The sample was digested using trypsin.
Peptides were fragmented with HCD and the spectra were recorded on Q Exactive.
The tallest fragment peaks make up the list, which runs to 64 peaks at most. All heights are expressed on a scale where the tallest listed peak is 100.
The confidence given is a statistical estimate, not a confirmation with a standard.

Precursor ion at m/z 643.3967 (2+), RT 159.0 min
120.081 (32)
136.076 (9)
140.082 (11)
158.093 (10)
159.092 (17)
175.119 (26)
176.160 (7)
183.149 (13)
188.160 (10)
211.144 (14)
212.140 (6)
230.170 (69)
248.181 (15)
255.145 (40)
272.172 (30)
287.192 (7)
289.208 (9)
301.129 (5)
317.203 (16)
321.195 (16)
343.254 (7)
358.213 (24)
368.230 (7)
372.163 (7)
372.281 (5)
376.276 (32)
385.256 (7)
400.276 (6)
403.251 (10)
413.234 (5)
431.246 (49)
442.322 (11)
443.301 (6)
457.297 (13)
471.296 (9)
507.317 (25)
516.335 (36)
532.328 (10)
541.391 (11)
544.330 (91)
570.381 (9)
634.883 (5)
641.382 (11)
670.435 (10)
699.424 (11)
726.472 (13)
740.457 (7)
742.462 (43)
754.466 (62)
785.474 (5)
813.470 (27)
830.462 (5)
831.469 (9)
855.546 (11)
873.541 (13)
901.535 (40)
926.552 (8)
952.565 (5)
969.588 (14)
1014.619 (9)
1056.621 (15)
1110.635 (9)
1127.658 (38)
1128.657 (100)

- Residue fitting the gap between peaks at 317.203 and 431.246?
  The peaks are 114.043 apart, matching asparagine (N) with residue mass 114.043.

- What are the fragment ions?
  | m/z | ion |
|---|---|
| 175.119 | y1 +R |
| 272.172 | y2 +P |
| 385.256 | y3 +L |
| 532.328 | y4 +F |
| 742.462 | y6 +PI |
| 855.546 | y7 +L |
| 969.588 | y8 +N |
| 317.203 | b1 +[TMT6plex]-S |
| 431.246 | b2 +N |
| 544.330 | b3 +L |
| 641.382 | b4 +P |
| 754.466 | b5 +I |
| 901.535 | b6 +F |
| 1014.619 | b7 +L |
| 158.093 | y1-NH3 |
| 255.145 | y2-NH3 |
| 368.230 | y3-NH3 |
| 952.565 | y8-NH3 |
| 413.234 | b2-H2O |
| 289.208 | a1 |
| 403.251 | a2 |
| 516.335 | a3 |
| 726.472 | a5 |
| 873.541 | a6 |
| 634.883 | precursor-NH3++ |
| 183.149 | internal LP-CO |
| 211.144 | internal LP |
| 358.213 | internal PIF |
| 471.296 | internal LPIF |
| 120.081 | imm(F) |
| 230.170 | intact tag |

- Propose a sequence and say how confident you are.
  [TMT6plex]-SNLPIFLPR 99%

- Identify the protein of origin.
  Melanophilin (MLPH, Q9BV36), residues 510 to 518.